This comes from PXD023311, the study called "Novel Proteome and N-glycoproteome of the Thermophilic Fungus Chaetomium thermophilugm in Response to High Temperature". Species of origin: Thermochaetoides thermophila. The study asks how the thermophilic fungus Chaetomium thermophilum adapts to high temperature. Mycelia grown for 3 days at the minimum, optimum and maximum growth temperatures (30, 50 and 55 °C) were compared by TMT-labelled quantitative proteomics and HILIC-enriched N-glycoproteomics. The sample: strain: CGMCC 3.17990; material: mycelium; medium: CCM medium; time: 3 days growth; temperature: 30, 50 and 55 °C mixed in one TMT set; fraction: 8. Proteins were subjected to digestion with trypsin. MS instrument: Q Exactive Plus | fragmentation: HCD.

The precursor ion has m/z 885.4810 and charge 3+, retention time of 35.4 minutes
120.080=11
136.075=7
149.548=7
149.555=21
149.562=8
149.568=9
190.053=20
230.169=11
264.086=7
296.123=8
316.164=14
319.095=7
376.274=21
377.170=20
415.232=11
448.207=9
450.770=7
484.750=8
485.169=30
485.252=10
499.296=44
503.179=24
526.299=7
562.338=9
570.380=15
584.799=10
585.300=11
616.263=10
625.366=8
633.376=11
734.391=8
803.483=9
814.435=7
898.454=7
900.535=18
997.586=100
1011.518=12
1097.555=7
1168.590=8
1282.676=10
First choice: (ac)-M(ox)ETTLPLPFAVSVNVPPGLAGEK(tmt)
Posterior probability: 90%
Alternatives: nothing close
Monoisotopic mass: 2653.4240 Da; Precursor error: -1.1 ppm; Intensity explained: 59%; Protein: Histidine biosynthesis trifunctional protein (CTHT_0060690, G0SF38); Order not shown by the fragments: T3-V15, G18-L19, G21-E22
Fragment annotation: {"376.274": "y1", "562.338": "y3", "633.376": "y4", "803.483": "y6", "900.535": "y7", "450.770": "y7^2+", "997.586": "y8", "499.296": "y8^2+", "190.053": "b1", "319.095": "b2", "503.179": "b4-18", "616.263": "b5-18", "316.164": "PFA internal", "415.232": "PFAV internal", "526.299": "PLPFA internal", "625.366": "PLPFAV internal", "120.080": "imm. F", "230.169": "cleaved tag"}